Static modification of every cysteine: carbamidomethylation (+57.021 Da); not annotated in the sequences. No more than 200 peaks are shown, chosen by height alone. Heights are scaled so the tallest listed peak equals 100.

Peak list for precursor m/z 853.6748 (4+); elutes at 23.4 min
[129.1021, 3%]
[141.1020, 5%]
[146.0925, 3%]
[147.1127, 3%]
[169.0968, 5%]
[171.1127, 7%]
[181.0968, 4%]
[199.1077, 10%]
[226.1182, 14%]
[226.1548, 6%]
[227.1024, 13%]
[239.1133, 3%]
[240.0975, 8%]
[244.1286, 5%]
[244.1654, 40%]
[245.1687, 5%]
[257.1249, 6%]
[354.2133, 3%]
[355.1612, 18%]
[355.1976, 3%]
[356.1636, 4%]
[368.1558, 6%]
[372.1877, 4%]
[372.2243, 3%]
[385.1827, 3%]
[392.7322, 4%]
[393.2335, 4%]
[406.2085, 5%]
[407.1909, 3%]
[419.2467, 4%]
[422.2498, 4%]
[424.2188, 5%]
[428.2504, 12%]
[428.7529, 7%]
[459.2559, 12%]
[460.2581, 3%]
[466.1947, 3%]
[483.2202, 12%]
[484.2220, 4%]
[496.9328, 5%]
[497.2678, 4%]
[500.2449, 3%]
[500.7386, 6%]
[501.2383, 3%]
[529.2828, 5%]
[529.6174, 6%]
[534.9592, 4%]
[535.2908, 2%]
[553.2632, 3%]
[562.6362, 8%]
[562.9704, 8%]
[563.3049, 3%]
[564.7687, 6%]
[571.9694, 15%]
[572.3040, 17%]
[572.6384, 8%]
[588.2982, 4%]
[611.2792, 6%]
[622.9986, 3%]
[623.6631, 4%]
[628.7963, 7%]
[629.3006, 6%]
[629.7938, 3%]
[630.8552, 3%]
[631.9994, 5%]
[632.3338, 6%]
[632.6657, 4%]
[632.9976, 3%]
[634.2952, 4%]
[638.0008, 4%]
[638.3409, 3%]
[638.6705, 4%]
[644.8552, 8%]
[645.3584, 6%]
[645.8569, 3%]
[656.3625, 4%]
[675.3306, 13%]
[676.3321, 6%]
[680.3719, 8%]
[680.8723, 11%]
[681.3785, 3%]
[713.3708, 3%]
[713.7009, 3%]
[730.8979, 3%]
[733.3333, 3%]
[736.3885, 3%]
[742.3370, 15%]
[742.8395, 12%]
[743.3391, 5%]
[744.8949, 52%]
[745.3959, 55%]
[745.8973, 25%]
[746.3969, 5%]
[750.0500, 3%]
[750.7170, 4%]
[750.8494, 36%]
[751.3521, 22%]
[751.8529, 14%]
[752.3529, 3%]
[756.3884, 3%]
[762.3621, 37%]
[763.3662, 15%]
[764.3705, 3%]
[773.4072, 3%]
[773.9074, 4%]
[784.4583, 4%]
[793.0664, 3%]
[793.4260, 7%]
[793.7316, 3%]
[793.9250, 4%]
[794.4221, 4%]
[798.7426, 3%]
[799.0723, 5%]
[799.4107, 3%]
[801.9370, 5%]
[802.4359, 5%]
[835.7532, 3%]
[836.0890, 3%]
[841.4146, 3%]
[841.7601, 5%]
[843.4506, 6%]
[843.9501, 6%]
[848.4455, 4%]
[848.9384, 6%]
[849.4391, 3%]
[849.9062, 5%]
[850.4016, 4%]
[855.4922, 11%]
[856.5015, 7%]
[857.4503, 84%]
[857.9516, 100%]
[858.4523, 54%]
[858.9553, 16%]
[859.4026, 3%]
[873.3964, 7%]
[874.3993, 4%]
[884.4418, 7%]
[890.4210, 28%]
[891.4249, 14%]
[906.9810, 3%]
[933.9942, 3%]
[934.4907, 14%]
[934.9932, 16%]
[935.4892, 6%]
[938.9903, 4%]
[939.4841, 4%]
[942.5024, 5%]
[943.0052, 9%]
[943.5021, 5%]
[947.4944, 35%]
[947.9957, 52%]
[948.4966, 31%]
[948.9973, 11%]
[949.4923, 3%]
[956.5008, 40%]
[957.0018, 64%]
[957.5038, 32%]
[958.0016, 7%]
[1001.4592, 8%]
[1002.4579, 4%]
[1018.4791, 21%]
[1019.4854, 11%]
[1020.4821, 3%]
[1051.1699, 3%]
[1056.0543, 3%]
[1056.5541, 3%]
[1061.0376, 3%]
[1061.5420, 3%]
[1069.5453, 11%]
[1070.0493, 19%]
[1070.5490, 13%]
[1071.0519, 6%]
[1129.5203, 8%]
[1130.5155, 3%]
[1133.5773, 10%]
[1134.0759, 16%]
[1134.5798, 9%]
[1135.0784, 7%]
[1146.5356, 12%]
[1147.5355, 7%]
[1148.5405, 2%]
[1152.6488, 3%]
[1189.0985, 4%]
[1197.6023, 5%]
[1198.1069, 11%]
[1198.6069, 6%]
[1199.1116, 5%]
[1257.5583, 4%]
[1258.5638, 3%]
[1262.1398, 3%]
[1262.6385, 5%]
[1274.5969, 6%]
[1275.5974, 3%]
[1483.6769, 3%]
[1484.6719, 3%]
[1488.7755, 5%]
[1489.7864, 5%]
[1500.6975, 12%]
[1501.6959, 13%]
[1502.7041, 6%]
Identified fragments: y1 (147.11), y2 (244.17), y3 (372.22), y4 (459.26), y5 (588.30), y6 (675.33), y7 (762.36), y8 (890.42), y9 (1018.48), y10 (1146.54), y11 (1274.60), y13 (1500.70), y13(2+) (750.85), y15(2+) (849.91), b2 (169.10), b4 (422.25), b6 (656.36), b7 (784.46), b7(2+) (392.73), b8 (855.49), b8(2+) (428.25), b12(2+) (644.86), b13(2+) (680.37), b14 (1488.78), b14(2+) (744.89), b14(3+) (496.93), b15(2+) (793.43), b15(3+) (529.28), b16(2+) (857.45), b16(3+) (571.97), b18(2+) (956.50), b18(3+) (638.00), b20(2+) (1069.55), b20(3+) (713.37), b21(2+) (1133.58), b22(2+) (1197.60), b22(3+) (798.74), y1-H2O (129.10), y2-H2O (226.15), y3-H2O (354.21), y3-NH3 (355.20), y8-NH3 (873.40), y9-NH3 (1001.46), y9-H2O(2+) (500.74), y10-NH3 (1129.52), y10-H2O(2+) (564.77), y11-NH3 (1257.56), y11-H2O(2+) (628.80), y13-NH3 (1483.68), y13-NH3(2+) (742.34), b8-H2O(2+) (419.25), b16-H2O(2+) (848.45), b16-NH3(2+) (848.94), b18-H2O(2+) (947.49), b18-NH3(2+) (948.00), b20-NH3(2+) (1061.04), b22-NH3(2+) (1189.10), a2 (141.10), internal PT-CO (171.11), internal PT-H2O (181.10), internal PT (199.11), internal PQ (226.12), internal EP (227.10), internal QQ (257.12), internal EPQ (355.16), internal QQQ (385.18), internal PQPT (424.22), internal PEQQ (483.22), internal PTPEQ (553.26), internal PEQQQ (611.28), internal PAQHAE (634.30), y2 iso1 (245.17), internal EPQ iso1 (356.16), b7(2+) iso1 (393.23), b8(2+) iso1 (428.75), y4 iso1 (460.26), internal PEQQ iso1 (484.22), b14(3+) iso1 (497.27), y9-H2O(2+) iso1 (501.24), b15(3+) iso1 (529.62), b16(3+) iso1 (572.30), b16(3+) iso2 (572.64), y11-H2O(2+) iso1 (629.30), b18(3+) iso1 (638.34), b18(3+) iso2 (638.67), b12(2+) iso1 (645.36), b12(2+) iso2 (645.86), y6 iso1 (676.33), b13(2+) iso1 (680.87), b13(2+) iso2 (681.38), b20(3+) iso1 (713.70), y13-NH3(2+) iso1 (742.84), y13-NH3(2+) iso2 (743.34), b14(2+) iso1 (745.40), b14(2+) iso2 (745.90), b14(2+) iso3 (746.40), y13(2+) iso1 (751.35), y13(2+) iso2 (751.85), y13(2+) iso3 (752.35), y7 iso1 (763.37), y7 iso2 (764.37), b15(2+) iso1 (793.93), b15(2+) iso2 (794.42), b22(3+) iso1 (799.07), b22(3+) iso2 (799.41), b16-NH3(2+) iso1 (849.44), y15(2+) iso1 (850.40), b8 iso1 (856.50), b16(2+) iso1 (857.95), b16(2+) iso2 (858.45), b16(2+) iso3 (858.96), y8-NH3 iso1 (874.40), y8 iso1 (891.42), b18-NH3(2+) iso1 (948.50), b18-NH3(2+) iso2 (949.00), b18-NH3(2+) iso3 (949.49), b18(2+) iso1 (957.00), b18(2+) iso2 (957.50), b18(2+) iso3 (958.00), y9-NH3 iso1 (1002.46), y9 iso1 (1019.49), y9 iso2 (1020.48), b20-NH3(2+) iso1 (1061.54), b20(2+) iso1 (1070.05), b20(2+) iso2 (1070.55), b20(2+) iso3 (1071.05), y10-NH3 iso1 (1130.52), b21(2+) iso1 (1134.08), b21(2+) iso2 (1134.58), b21(2+) iso3 (1135.08), y10 iso1 (1147.54), y10 iso2 (1148.54), b22(2+) iso1 (1198.11), b22(2+) iso2 (1198.61), b22(2+) iso3 (1199.11), y11-NH3 iso1 (1258.56), y11 iso1 (1275.60), y13-NH3 iso1 (1484.67), b14 iso1 (1489.79), y13 iso1 (1501.70), y13 iso2 (1502.70)
Peptide candidates:
1. APPRPHKAPAQHAEPQPTPEQQQQSSESQPK (confidence 0.99)
Theoretical neutral mass: 3410.6716 Da | Mass error: -0.4 ppm | Backbone bonds with an ion: 22 of 30 | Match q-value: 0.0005 | Precursor neutral mass: 3410.670 Da | Residues the ladder does not order: A1-P2, P3-R4, P5-H6, P9-H12, P17-T18, P19-E20

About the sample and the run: Protease used: trypsin. The spectra were recorded on Orbitrap Fusion.